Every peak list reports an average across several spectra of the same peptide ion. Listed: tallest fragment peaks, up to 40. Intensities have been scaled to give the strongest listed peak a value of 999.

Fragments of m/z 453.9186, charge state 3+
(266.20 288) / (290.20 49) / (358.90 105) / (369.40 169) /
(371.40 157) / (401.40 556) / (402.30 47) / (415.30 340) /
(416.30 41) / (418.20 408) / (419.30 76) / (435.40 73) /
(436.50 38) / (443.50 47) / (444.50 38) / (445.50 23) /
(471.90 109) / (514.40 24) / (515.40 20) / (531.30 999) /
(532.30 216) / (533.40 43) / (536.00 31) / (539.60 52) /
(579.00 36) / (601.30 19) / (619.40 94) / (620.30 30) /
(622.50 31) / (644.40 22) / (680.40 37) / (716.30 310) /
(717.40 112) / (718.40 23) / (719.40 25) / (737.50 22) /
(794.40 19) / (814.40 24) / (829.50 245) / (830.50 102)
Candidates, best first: {"AM[Oxidation]AQQGLLDRIK": 0.99}
Theoretical neutral mass: 1358.7340 Da | Intensity explained: 68% | Backbone bonds with an ion: 5 of 11
Assigned peaks: y4^2+ or y7-H2O^3+ (266.20), b3 (290.20), b7^2+ (358.90), b8^2+ (415.30), b4 (418.20), b4 13C (419.30), y8^2+ (471.90), y4-NH3 (514.40), y4 (531.30), y4 13C (532.30), y9^2+ (536.00), y5 (644.40), b7 (716.30), b7 13C (717.40), y7 (814.40), b8 (829.50), b8 13C (830.50)

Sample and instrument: The sample was sourced from Rattus norvegicus. MS/MS fragmentation: CID. Expect fragment mass errors of up to 0.5 m/z.